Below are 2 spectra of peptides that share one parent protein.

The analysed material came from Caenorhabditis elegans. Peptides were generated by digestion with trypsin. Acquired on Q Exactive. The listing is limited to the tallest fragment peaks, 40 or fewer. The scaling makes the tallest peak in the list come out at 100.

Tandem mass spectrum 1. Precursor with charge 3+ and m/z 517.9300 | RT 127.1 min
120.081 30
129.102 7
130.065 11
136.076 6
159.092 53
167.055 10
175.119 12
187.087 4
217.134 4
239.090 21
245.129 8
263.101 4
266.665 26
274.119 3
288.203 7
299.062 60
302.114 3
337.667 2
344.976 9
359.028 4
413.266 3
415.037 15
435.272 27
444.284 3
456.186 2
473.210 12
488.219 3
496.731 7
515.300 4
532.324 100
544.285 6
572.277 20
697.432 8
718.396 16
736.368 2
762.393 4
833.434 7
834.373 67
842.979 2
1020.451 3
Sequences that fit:
#1 SNRDVFDWPFIR, 99%
Fragment assignments: 120.08 (imm. F) | 159.09 (imm. W) | 175.12 (y1) | 217.13 (int(PF-CO)) | 245.13 (int(PF)) | 263.10 (int(FD)) | 266.67 (y4++) | 274.12 (int(DW-CO)) | 288.20 (y2) | 302.11 (int(DW)) | 435.27 (y3) | 456.19 (b4-NH3) | 473.21 (b4) | 515.30 (y4-NH3) | 532.32 (y4) | 544.29 (a5) | 572.28 (b5) | 718.40 (y5) | 833.43 (y6) | 834.37 (b7) | 1020.45 (b8)

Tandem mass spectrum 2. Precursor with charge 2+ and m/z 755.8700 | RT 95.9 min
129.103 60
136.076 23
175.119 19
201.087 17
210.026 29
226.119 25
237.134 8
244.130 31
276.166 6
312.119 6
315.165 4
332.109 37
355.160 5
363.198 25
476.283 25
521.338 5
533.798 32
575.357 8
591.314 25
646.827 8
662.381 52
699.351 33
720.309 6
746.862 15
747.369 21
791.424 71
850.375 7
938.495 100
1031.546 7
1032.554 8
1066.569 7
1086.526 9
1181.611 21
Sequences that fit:
#1 [+42.0106]-ASEDKFESVLSTR, 99%
Fragment assignments: 175.12 (y1) | 201.09 (b2) | 244.13 (int(DK)) | 276.17 (y2) | 312.12 (b3-H2O) | 332.11 (int(SED)) | 363.20 (y3) | 476.28 (y4) | 533.80 (y9++) | 575.36 (y5) | 591.31 (y10++) | 646.83 (y11-H2O++) | 662.38 (y6) | 699.35 (y12++) | 746.86 (precursor-H2O++) | 747.37 (precursor-H2O++ isotope) | 791.42 (y7) | 938.50 (y8) | 1181.61 (y10)

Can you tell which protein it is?
Adenylosuccinate lyase (adsl-1, Q21774).

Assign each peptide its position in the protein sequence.
ASEDKFESVLSTR (2-14), SNRDVFDWPFIR (63-74).

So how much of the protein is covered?
Coverage by residue: 25 of 478 (5%).